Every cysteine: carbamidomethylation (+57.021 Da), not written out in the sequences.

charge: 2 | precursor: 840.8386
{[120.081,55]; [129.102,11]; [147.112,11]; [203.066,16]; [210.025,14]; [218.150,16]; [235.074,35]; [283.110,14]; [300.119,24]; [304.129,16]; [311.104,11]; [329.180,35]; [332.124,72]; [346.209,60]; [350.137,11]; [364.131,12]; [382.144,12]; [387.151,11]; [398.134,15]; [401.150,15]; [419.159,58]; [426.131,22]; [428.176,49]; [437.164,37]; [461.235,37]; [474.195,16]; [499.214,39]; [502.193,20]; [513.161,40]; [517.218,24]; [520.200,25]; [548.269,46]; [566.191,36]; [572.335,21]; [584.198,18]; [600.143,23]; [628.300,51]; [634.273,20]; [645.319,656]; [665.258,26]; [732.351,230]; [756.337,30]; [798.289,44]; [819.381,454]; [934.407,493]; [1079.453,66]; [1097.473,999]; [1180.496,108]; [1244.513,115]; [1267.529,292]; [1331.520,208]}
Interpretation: DSFSM[Oxidation]YDSSPSDQAK
P(correct): 0.99
Backbone bonds with an ion: 13 of 14
Neutral mass: 1679.663 Da
Order not fixed by the main ion series: D1-S2
What each peak is:
120.081: Imm-F
129.102: y1-H2O+
147.112: y1+
203.066: b2+
218.150: y2+
235.074: int SM[Oxidation]
283.110: int M[Oxidation]Y-CO
300.119: int PSD
311.104: int M[Oxidation]Y
329.180: y3-NH3+
332.124: b3-H2O+
346.209: y3+
350.137: b3+
364.131: int FSM[Oxidation]-H2O
382.144: int FSM[Oxidation]
387.151: int DSSP
398.134: int SM[Oxidation]Y
419.159: b4-H2O+
426.131: int M[Oxidation]YD
428.176: int PSDQ
437.164: b4+
461.235: y4+
499.214: int PSDQA
513.161: int SM[Oxidation]YD
520.200: b5-CH4SO+
548.269: y5+
566.191: b5-H2O+
584.198: b5+
628.300: y6-NH3+
645.319: y6+
732.351: y7+
798.289: b7-CH4SO+
819.381: y8+
934.407: y9+
1079.453: y10-H2O+
1097.473: y10+
1244.513: y11+
1331.520: y12+

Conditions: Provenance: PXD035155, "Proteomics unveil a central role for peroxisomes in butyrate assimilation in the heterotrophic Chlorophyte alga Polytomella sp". The biological source of the sample is Polytomella sp. SAG 198.80. The proteins had been digested by trypsin. Acquisition instrument: Q Exactive HF.